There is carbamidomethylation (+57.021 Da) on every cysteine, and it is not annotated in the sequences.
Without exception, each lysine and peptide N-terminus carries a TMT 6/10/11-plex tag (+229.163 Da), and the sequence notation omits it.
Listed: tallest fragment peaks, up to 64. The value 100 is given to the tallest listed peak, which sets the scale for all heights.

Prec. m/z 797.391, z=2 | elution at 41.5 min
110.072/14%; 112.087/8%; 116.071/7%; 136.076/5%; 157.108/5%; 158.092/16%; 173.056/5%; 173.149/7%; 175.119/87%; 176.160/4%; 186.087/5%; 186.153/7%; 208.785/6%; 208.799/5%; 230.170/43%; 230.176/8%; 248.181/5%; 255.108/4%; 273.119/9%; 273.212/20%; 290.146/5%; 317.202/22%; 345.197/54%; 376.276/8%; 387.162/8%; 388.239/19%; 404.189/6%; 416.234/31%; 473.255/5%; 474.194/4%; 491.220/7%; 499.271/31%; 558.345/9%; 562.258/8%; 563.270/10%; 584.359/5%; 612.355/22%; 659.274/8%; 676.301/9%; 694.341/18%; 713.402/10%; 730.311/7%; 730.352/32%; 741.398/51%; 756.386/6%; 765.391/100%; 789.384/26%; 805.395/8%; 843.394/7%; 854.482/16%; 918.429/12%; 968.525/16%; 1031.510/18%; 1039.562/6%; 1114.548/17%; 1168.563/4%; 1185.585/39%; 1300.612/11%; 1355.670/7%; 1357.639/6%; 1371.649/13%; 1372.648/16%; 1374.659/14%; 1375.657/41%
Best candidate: DAM[+15.9949]LELNASNDR [99%]
Modifications: oxidation on M3; Theoretical neutral mass: 1592.7667 Da; Share of listed intensity explained: 70%; From protein: Replication factor C subunit 2 (RFC2, P35250); Location: 100-111; Organism: Homo sapiens; Precursor neutral mass: 1592.767 Da
Interpreted peaks: 112.087 [R-NH3 immonium]; 157.108 [y1-H2O]; 158.092 [y1-NH3]; 175.119 [y1]; 230.170 [whole tag]; 273.119 [y2-NH3]; 290.146 [y2]; 317.202 [a1]; 345.197 [b1]; 387.162 [y3-NH3]; 388.239 [a2]; 404.189 [y3]; 416.234 [b2]; 474.194 [y4-NH3]; 491.220 [y4]; 499.271 [b3-CH4SO]; 562.258 [y5]; 563.270 [b3]; 612.355 [b4-CH4SO]; 659.274 [y6-NH3]; 676.301 [y6]; 741.398 [b5-CH4SO]; 765.391 [p-CH4SO 2+]; 789.384 [y7]; 805.395 [b5]; 854.482 [b6-CH4SO]; 918.429 [y8]; 968.525 [b7-CH4SO]; 1031.510 [y9]; 1039.562 [b8-CH4SO]; 1114.548 [y10-CH4SO]; 1185.585 [y11-CH4SO]; 1355.670 [b11-CH4SO]

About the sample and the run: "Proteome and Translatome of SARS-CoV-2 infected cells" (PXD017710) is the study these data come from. In terms of species, the sample is from Homo sapiens. Experimental condition: run type: fraction series; material: cells; fraction: 2. Enzymatic digestion was performed using trypsin. Acquisition: HCD on Q Exactive HF.